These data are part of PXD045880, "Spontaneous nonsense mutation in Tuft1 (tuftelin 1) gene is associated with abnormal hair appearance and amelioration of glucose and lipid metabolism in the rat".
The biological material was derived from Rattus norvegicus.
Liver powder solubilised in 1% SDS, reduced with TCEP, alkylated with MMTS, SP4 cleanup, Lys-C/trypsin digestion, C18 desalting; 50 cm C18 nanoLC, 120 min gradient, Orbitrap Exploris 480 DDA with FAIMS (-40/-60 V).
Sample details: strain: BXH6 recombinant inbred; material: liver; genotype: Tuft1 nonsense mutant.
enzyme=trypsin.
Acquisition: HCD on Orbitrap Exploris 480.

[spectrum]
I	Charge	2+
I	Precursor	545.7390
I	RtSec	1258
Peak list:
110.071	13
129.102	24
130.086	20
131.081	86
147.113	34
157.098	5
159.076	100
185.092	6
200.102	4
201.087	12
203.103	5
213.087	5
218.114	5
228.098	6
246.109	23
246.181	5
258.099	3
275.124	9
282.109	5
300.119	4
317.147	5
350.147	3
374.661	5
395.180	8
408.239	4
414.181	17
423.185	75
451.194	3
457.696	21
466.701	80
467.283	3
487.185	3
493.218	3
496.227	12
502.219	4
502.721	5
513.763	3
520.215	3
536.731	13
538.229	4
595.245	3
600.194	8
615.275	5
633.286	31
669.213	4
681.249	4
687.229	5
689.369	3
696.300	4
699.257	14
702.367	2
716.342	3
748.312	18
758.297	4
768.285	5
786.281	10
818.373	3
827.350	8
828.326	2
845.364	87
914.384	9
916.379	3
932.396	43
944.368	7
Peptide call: SASPDHTC(mmts)VK, 99%
Mods: methylthio (MMTS) blocking on C8; Chemical formula: C43H71N13O16S2; Calculated mass: 1089.4583 Da; Cleavages seen: 9 of 9; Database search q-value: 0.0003; Measured neutral mass: 1089.463 Da; Residues the ladder does not order: none
Peak labels: 159.076 b2+, 845.364 y7+, 131.081 a2+, 466.701 y8++, 423.185 y7++, 932.396 y8+, 147.113 y1+, 633.286 y5+, 129.102 y1-H2O+, 246.109 b3+, 457.696 y8-H2O++, 130.086 y1-NH3+, 748.312 y6+, 414.181 y7-H2O++, 699.257 int(PDHTC(mmts)V), 536.731 precursor-H2O++, 110.071 imm H, 496.227 y4+, 914.384 y8-H2O+, 395.180 y3+, 827.350 y7-H2O+, 600.194 int(PDHTC(mmts)), 944.368 b9+, 185.092 int(SP), 228.098 b3-H2O+, 317.147 y5++, 374.661 y6++, 282.109 int(SPD-H2O), 246.181 y2+, 218.114 a3+, 213.087 int(PD), 157.098 int(SP-CO), 615.275 y5-H2O+, 502.721 y9++ iso1, 502.219 y9++, 300.119 int(SPD), 696.300 b7+, 451.194 int(PDHT), 350.147 int(PDH), 493.218 y9-H2O++, 595.245 b6+